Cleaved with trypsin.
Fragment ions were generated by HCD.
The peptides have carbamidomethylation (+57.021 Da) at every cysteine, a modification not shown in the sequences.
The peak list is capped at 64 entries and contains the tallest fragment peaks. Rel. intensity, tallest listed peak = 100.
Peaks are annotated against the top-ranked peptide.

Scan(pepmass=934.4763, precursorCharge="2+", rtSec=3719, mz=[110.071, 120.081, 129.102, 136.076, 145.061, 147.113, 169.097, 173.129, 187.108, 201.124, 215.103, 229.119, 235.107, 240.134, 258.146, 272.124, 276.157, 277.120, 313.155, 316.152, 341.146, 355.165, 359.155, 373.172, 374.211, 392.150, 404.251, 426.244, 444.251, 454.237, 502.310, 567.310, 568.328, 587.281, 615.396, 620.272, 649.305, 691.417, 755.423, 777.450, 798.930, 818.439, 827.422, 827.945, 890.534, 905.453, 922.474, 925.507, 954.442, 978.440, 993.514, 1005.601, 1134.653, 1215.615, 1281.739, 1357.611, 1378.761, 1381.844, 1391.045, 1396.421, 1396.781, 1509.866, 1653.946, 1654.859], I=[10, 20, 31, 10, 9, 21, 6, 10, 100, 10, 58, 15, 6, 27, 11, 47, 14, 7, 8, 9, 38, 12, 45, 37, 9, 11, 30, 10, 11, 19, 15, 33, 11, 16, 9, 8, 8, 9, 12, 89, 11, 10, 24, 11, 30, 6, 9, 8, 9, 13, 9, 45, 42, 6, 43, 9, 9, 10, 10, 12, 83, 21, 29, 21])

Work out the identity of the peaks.
immonium F (120.081), y1-H2O (129.102), immonium Y (136.076), internal-GS (145.061), y1 (147.113), internal-SL-CO (173.129), a2 (187.108), internal-SL (201.124), b2 (215.103), internal-LD (229.119), y2-H2O (258.146), b3 (272.124), y2 (276.157), internal-FE (277.120), internal-SLD (316.152), b4-H2O (341.146), b4 (359.155), internal-GSLD (373.172), y3 (404.251), y4 (567.310), y6 (777.450), y14^2+ (827.422), y7 (890.534)

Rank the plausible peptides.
{"DVGSLDFEDLPLYKEK": "99%"}

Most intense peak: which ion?
You are looking at a2 at m/z 187.108, which corresponds to the first 2 residues (DV), charge 1+, minus CO.

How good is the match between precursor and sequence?
Compared with the calculated m/z (934.4698), the error amounts to +6.9 ppm.

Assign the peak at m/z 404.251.
m/z 404.251 is labelled y3, which refers to the last 3 residues (KEK), charge 1+.

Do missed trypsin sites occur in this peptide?
The missed-cleavage count is 1, with no cut after K14.